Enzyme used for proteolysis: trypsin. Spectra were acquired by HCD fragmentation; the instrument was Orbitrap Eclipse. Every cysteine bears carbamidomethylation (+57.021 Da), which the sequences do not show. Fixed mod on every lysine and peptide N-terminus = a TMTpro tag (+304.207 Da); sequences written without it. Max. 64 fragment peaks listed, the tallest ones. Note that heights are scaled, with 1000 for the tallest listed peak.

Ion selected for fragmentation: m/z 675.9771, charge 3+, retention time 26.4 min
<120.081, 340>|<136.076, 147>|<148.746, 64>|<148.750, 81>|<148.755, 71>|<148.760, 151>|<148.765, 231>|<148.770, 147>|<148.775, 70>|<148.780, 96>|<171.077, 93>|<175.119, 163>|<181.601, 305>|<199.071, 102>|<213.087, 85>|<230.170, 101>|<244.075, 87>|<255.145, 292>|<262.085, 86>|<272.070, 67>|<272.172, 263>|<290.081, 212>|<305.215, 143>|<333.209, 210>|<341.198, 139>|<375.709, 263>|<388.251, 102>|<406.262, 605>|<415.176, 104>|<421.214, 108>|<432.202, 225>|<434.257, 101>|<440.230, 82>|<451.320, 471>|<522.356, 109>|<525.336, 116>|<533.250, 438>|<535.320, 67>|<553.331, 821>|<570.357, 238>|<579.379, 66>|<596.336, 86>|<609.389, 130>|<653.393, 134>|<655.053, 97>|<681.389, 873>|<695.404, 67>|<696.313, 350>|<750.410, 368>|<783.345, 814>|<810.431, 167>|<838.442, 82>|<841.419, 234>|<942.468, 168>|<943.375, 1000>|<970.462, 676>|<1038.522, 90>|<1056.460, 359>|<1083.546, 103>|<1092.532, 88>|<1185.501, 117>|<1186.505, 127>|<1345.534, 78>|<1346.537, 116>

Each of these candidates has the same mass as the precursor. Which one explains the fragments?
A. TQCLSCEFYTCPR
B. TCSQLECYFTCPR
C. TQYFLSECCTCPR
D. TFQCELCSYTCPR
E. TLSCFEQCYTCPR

D fits best. Matches (b and y ions) = 6 for A, 5 for B, 5 for C, 16 for D and 6 for E.

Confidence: 99%
Labelled peaks: 175.119: y1, 272.172: y2, 432.202: y3, 533.250: y4, 696.313: y5, 783.345: y6, 943.375: y7, 1056.460: y8, 1185.501: y9, 1345.534: y10, 406.262: b1, 553.331: b2, 681.389: b3, 841.419: b4, 970.462: b5, 1083.546: b6, 255.145: y2-NH3, 415.176: y3-NH3, 535.320: b2-H2O, 525.336: a2, 653.393: a3, 942.468: a5, 244.075: int. TC-H2O, 262.085: int. TC, 272.070: int. CE-H2O, 290.081: int. CE, 120.081: immonium F, 136.076: immonium Y, 305.215: intact tag, 1186.505: y9 M+1, 1346.537: y10 M+1